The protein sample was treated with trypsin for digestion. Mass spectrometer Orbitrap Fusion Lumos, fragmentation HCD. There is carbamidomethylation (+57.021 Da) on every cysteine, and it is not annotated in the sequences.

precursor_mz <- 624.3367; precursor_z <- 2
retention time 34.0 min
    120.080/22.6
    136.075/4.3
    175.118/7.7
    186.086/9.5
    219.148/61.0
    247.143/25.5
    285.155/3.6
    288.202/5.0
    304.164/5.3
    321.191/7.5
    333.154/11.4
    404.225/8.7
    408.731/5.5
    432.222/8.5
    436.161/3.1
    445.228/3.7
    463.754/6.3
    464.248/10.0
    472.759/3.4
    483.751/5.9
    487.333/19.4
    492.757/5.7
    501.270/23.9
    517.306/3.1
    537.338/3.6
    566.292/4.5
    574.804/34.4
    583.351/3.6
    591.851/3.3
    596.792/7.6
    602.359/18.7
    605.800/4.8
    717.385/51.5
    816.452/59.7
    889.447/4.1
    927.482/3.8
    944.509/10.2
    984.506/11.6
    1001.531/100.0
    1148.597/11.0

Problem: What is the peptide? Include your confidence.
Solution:
1. VFGQVDDAKLR [99%]

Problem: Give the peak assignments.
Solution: 120.080 = immonium F, 175.118 = y1, 186.086 = int GQ, 219.148 = a2, 247.143 = b2, 285.155 = int GQV, 288.202 = y2, 304.164 = b3, 333.154 = int FGQ, 404.225 = a4, 408.731 = y7(2+), 432.222 = b4, 463.754 = y8-H2O(2+), 464.248 = y8-NH3(2+), 472.759 = y8(2+), 487.333 = y4, 492.757 = y9-NH3(2+), 501.270 = y9(2+), 566.292 = y10-NH3(2+), 574.804 = y10(2+), 602.359 = y5, 717.385 = y6, 816.452 = y7, 927.482 = y8-NH3, 944.509 = y8, 984.506 = y9-NH3, 1001.531 = y9, 1148.597 = y10